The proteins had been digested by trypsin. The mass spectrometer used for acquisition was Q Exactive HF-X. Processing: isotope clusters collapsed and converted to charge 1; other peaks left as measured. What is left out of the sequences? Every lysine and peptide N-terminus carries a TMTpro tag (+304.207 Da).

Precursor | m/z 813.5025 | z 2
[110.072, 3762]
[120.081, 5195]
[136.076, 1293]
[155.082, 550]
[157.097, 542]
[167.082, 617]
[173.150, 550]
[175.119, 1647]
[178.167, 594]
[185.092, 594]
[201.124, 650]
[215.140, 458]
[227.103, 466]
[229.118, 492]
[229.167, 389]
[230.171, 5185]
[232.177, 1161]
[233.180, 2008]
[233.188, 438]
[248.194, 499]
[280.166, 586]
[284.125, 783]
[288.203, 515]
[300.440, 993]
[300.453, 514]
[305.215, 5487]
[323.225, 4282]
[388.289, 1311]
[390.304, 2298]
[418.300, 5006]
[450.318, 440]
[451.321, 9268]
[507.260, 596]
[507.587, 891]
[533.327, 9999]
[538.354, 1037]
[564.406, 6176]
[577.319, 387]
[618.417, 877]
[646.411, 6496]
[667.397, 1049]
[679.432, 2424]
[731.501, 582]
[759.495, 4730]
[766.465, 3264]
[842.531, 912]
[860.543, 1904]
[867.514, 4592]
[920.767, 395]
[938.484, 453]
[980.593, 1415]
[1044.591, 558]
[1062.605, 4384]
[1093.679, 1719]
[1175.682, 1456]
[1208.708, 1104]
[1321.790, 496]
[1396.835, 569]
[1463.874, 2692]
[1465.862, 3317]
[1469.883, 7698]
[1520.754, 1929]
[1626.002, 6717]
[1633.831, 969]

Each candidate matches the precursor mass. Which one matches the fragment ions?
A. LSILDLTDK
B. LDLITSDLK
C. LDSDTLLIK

Best fit: B

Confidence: confident, 99%
Peaks accounted for:
| m/z | ion |
|---|---|
| 451.321 | y1+ |
| 564.406 | y2+ |
| 679.432 | y3+ |
| 766.465 | y4+ |
| 867.514 | y5+ |
| 980.593 | y6+ |
| 1093.679 | y7+ |
| 1208.708 | y8+ |
| 418.300 | b1+ |
| 533.327 | b2+ |
| 646.411 | b3+ |
| 759.495 | b4+ |
| 860.543 | b5+ |
| 1062.605 | b7+ |
| 1175.682 | b8+ |
| 842.531 | b5-H2O+ |
| 1044.591 | b7-H2O+ |
| 390.304 | a1+ |
| 618.417 | a3+ |
| 731.501 | a4+ |
| 1626.002 | precursor+ |
| 201.124 | DL-CO internal |
| 215.140 | IT internal |
| 229.118 | DL internal |
| 305.215 | intact tag |